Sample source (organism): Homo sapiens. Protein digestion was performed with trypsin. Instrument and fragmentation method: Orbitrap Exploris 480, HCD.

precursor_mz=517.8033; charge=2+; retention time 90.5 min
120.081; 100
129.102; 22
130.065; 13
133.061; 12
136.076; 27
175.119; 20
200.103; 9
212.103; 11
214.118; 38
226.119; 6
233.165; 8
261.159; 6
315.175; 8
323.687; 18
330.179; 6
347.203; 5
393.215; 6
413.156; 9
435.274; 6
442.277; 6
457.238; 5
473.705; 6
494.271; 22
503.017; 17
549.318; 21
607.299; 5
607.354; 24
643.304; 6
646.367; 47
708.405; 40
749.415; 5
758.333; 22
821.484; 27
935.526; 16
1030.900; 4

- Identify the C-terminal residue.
  It is arginine (R).

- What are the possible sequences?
  1. VNLTIFTAR, 99%

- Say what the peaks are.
  y(1)+ = 175.119 | y(3)+ = 347.203 | y(4)+ = 494.271 | y(5)+ = 607.354 | y(6)+ = 708.405 | y(7)+ = 821.484 | y(8)+ = 935.526 | b(2)+ = 214.118 | y(3)-NH3+ = 330.179 | int. IF-CO = 233.165 | int. IF = 261.159 | Imm-F = 120.081

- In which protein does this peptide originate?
  DNA dC->dU-editing enzyme APOBEC-3D (APOBEC3D, Q96AK3), residues 310 to 318; it is shared, with other genes numbering 2.

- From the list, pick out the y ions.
  y1, y3, y4, y5, y6, y7 and y8.

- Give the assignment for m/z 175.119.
  The m/z 175.119 peak is y(1)+, meaning the last residue (R), charge 1+.

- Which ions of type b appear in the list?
  b2.